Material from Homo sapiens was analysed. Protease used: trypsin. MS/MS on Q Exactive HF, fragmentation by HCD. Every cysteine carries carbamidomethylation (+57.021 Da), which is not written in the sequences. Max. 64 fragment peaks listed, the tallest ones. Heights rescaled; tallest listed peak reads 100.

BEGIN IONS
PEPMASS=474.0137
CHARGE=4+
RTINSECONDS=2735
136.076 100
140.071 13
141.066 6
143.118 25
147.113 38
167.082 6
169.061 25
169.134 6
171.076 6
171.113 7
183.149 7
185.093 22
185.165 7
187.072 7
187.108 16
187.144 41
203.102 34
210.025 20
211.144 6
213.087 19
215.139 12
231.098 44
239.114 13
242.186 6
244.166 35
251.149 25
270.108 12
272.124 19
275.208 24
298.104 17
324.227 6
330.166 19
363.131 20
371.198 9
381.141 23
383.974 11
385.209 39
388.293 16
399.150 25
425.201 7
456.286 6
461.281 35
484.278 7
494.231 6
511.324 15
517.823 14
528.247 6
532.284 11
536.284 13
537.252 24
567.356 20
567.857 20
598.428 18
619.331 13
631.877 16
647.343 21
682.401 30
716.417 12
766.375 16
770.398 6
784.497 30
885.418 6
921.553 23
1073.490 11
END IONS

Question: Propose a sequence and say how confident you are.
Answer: EGETITEVIHGEPIIKK
Match confidence: almost certain, 99%

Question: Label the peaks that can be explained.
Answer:
y1 147.113
b2-H2O 169.061
b2 187.072
y2 275.208
b3-H2O 298.104
internal-PII 324.227
internal-TEV 330.166
y3 388.293
b4-H2O 399.150
y8++ 461.281
y9++ 517.823
y10++ 567.356
y10++ M+1 567.857
y5 598.428
y11++ 631.877
y12++ 682.401
y7 784.497
y8 921.553

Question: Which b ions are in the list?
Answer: b2.

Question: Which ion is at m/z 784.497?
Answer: The peak at m/z 784.497 comes from y7, that is, the last 7 residues (GEPIIKK), charge 1+.

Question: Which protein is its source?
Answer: Periostin (POSTN, Q15063), residues 716 to 732.